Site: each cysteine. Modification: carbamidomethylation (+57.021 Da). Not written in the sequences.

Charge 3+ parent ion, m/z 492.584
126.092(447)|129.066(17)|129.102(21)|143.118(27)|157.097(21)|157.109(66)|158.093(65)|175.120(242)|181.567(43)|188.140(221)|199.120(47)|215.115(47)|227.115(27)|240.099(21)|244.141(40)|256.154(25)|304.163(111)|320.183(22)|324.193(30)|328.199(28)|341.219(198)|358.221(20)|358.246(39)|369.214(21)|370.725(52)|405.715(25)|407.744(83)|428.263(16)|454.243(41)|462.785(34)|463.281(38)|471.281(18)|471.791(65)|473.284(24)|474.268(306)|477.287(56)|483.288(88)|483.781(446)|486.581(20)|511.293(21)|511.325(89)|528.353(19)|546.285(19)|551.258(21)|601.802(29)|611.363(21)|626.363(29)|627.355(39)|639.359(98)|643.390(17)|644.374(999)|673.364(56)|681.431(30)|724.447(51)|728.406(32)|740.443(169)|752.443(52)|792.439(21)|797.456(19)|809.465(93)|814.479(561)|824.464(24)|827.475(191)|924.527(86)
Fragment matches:
y1 +R 175.120
y5 673.364
y6++ +H 405.715
y7++ +P 454.243
y9++ +PS 546.285
y1-H2O 157.109
y1-NH3 158.093
y10-NH3++ 601.802
b2-NH3 240.099
b5-H2O 551.258
precursor-H2O+++ 486.581
imm. K(ac)-NH3 126.092
imm. K(ac) 143.118
Ranked matches:
1) QQQPSPHNVK(ac)DR (high, 90%)
Modified residues: acetylation on K10 | Chemical formula: C61H98N22O21 | Cleavages seen: 5 of 11 | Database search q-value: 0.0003 | Species: Saccharomyces cerevisiae | Residues whose order the peaks leave open: P4-S5, N8-D11

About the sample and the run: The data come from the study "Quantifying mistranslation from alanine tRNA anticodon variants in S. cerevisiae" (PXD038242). Species: Saccharomyces cerevisiae. Proteins were proteolysed with trypsin. How were the spectra acquired? On Orbitrap Eclipse, using HCD.